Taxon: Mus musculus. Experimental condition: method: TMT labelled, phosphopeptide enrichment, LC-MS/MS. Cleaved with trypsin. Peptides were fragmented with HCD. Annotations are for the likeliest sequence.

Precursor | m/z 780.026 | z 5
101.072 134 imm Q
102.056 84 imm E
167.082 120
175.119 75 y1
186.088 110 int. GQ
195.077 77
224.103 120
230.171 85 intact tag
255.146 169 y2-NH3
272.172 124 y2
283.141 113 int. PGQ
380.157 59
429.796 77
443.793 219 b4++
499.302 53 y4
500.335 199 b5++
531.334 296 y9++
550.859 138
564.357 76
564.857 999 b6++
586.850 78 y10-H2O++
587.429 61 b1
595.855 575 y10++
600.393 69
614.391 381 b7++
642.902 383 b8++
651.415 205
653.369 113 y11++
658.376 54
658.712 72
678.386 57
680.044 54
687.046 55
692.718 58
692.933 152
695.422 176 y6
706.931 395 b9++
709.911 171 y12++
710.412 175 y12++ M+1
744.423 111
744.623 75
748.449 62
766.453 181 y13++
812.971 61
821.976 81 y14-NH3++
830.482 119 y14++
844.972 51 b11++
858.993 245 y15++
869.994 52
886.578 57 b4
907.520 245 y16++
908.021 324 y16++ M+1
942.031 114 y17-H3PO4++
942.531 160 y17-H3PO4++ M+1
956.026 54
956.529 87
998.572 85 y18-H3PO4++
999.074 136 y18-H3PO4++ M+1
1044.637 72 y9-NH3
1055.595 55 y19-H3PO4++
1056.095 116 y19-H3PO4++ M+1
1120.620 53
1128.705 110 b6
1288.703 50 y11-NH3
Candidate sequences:
* (+229.16)-K(+229.16)IGELEVGQM(+15.99)ENIS(+79.97)PGQIIDEPIRPVNIPR - near certain, 99%
Modifications: a TMT 6/10/11-plex tag on the N-terminus, a TMT 6/10/11-plex tag on K1, oxidation on M10 and phosphorylation on S14
Elemental formula: C162[13C]8H286N43[15N]2O54PS
Theoretical neutral mass: 3895.0684 Da
Matched intensity: 79%
Protein: Unconventional myosin-Va (Myo5a, Q99104)
Location: 1437-1466
Protein's organism: Mus musculus